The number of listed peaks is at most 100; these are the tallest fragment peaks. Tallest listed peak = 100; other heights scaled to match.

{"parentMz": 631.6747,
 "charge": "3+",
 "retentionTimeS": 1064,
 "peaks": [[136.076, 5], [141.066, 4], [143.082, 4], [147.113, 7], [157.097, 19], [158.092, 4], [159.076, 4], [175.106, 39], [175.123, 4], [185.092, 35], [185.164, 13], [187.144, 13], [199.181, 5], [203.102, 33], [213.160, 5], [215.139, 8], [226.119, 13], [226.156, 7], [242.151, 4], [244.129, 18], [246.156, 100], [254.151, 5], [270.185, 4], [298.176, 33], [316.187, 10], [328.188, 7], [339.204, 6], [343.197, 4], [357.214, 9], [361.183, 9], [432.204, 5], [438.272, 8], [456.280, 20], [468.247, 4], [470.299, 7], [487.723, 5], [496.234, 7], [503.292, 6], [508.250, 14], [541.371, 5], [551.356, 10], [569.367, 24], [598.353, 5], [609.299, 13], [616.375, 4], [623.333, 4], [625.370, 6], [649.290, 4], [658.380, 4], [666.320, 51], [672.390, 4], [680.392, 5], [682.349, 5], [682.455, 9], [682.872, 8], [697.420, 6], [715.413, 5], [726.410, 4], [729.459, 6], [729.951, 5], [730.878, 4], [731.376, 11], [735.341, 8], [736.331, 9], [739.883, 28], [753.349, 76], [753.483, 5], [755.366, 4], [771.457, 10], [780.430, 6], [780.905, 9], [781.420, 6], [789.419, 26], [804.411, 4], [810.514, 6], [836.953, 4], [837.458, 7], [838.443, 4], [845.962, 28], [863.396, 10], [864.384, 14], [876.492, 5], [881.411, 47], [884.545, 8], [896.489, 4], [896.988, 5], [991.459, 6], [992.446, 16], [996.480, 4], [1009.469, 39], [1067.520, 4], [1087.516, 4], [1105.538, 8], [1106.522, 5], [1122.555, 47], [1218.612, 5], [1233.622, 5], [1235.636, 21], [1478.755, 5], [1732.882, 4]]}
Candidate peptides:
* TTLVDKLLQQSGTFDAR - 0.99
Modifications: none | Chemical formula: C82H137N23O28 | Theoretical neutral mass: 1892.0003 Da | Matched intensity: 76% | Cleavages seen: 14 of 16 | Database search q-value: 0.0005 | Observed mass: 1892.002 Da
Explained peaks: 246.156 [y2 +AR], 361.183 [y3 +D], 508.250 [y4 +F], 609.299 [y5 +T], 666.320 [y6 +G], 753.349 [y7 +S], 881.411 [y8 +Q], 1009.469 [y9 +Q], 1122.555 [y10 +L], 1235.636 [y11 +L], 1478.755 [y13 +DK], 739.883 [y13^2+], 789.419 [y14^2+ +V], 845.962 [y15^2+ +L], 896.489 [y16^2+ +T], 203.102 [b2 +TT], 316.187 [b3 +L], 658.380 [b6 +VDK], 771.457 [b7 +L], 884.545 [b8 +L], 158.092 [y1-NH3], 649.290 [y6-NH3], 735.341 [y7-H2O], 736.331 [y7-NH3], 863.396 [y8-H2O], 864.384 [y8-NH3], 432.204 [y8-H2O^2+], 991.459 [y9-H2O], 992.446 [y9-NH3], 496.234 [y9-H2O^2+], 1218.612 [y11-NH3], 730.878 [y13-H2O^2+], 731.376 [y13-NH3^2+], 780.905 [y14-NH3^2+], 836.953 [y15-H2O^2+], 185.092 [b2-H2O], 298.176 [b3-H2O], 175.106 [a2], 141.066 [int GT-H2O], 159.076 [int GT], 185.164 [int LV-CO], 187.144 [int TL-CO], 213.160 [int LV], 215.139 [int TL], 242.151 [int LQ], 244.129 [int DK], 328.188 [int LVD], 343.197 [int VDK], 357.214 [int DKL], 456.280 [int LVDK], 470.299 [int DKLL], 837.458 [y15-H2O^2+ isotope], 896.988 [y16^2+ isotope]

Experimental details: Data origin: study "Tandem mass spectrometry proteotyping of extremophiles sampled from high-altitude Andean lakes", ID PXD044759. The sample: organism: unclassified Chromatiaceae bacterium; strain: isolate SS13; material: cells. enzyme=trypsin. Analysis was carried out on Q Exactive HF.